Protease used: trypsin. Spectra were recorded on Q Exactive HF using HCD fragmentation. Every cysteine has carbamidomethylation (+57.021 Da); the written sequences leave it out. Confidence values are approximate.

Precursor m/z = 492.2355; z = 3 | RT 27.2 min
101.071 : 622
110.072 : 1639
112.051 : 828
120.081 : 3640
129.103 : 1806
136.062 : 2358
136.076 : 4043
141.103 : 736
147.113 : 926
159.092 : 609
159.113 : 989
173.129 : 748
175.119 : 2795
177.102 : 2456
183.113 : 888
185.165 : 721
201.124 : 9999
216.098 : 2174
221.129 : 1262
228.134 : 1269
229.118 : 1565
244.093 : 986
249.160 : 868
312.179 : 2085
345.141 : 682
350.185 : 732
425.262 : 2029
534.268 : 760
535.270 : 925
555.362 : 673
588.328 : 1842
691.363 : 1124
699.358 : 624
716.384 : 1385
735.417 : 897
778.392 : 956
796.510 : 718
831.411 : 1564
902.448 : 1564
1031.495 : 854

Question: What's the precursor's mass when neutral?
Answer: By the relation M = (m/z − 1.00728) × 3, M is 1473.685 Da.

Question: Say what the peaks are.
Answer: 175.119 (y1); 312.179 (y2); 425.262 (y3); 588.328 (y4); 716.384 (y5); 831.411 (y6); 902.448 (y7); 1031.495 (y8); 229.118 (b2); 699.358 (y5-NH3); 350.185 (y5-NH3++); 201.124 (a2); 216.098 (int(TN)); 244.093 (int(NE)); 345.141 (int(TNE)); 101.071 (imm(Q)); 110.072 (imm(H)); 136.076 (imm(Y))

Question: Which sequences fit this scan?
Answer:
- DLTNEADQYLHR (confidence 0.99)

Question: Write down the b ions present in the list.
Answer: b2.

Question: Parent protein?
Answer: ATP-dependent RNA helicase SUB2 (SUB2, Q07478), residues 382 to 393.

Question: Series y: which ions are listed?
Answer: y1, y2, y3, y4, y5, y6, y7 and y8.